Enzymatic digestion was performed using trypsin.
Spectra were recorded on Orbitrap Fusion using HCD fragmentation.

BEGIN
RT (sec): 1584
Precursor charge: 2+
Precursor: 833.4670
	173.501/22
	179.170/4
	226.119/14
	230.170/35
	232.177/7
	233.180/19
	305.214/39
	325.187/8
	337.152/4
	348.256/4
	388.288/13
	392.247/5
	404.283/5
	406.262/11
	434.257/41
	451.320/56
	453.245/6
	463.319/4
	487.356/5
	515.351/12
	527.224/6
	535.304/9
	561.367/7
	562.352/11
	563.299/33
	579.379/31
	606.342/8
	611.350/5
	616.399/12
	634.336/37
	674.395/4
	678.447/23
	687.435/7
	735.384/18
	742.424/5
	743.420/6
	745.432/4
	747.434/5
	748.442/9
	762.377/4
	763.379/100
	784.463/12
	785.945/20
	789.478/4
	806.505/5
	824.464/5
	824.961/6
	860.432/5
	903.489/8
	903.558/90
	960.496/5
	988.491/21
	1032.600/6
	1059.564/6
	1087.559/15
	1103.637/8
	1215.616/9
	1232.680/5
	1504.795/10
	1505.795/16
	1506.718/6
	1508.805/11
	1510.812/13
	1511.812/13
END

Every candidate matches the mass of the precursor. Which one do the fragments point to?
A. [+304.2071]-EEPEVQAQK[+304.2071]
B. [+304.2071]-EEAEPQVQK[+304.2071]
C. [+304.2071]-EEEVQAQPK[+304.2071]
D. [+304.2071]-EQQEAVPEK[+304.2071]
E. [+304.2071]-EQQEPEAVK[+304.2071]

Answer: B
Match counts for b and y ions: 8 for A, 16 for B, 6 for C, 4 for D and 4 for E.

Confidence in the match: firm
Assignments: int(PQ) 226.119, tag ion 305.214, int(PQV) 325.187, a1 406.262, b1 434.257, y1 451.320, int(PQVQ) 453.245, a2 535.304, y2-18 561.367, y2-17 562.352, b2 563.299, y2 579.379, a3 606.342, b3 634.336, y3 678.447, a4 735.384, b4 763.379, y4-17 789.478, y4 806.505, precursor-18^2 824.464, precursor-17^2 824.961, b5 860.432, y5 903.558, a6 960.496, b6 988.491, y6 1032.600, a7 1059.564, b7 1087.559, y7 1103.637, b8 1215.616, y8 1232.680